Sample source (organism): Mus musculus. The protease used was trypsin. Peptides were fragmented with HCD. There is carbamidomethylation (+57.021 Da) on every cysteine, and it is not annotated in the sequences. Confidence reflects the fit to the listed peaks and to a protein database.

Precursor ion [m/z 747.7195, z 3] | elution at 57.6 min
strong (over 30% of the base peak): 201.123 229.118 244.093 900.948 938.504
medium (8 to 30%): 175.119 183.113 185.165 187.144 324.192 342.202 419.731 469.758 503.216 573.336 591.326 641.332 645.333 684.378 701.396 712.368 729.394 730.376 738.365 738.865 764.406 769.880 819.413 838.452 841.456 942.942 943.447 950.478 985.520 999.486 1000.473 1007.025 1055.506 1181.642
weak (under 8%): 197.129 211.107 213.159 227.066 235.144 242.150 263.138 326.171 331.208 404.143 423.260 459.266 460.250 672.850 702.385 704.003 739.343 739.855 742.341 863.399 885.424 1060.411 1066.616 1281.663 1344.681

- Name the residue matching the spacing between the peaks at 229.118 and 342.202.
  Difference 113.084, in line with leucine or isoleucine (L/I) (residue mass 113.084).

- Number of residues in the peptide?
  The peptide is 20 residues long.

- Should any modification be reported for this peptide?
  The answer is no.

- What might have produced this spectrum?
  EVIVYVDDNQKPPVGEGLNR [0.99]

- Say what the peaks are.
  175.119 = y1, 185.165 = internal VI-CO, 197.129 = internal PV, 201.123 = a2, 211.107 = b2-H2O, 213.159 = internal VI, 229.118 = b2, 235.144 = internal VY-CO, 263.138 = internal VY, 324.192 = b3-H2O, 342.202 = b3, 423.260 = b4-H2O, 459.266 = y4, 469.758 = y9^2, 645.333 = y6, 712.368 = y13^2, 769.880 = y14^2, 819.413 = y15^2, 841.456 = y8, 900.948 = y16^2, 938.504 = y9, 950.478 = y17^2, 1007.025 = y18^2
Apparently also in the isolation window: DQIDCQHYPVFHQLEGVR (3+, m/z 747.69): 244.093 = b2, 331.208 = y3, 460.250 = y4, 573.336 = y5, 701.396 = y6, 838.452 = y7, 985.520 = y8, 1060.411 = b8, 1181.642 = y10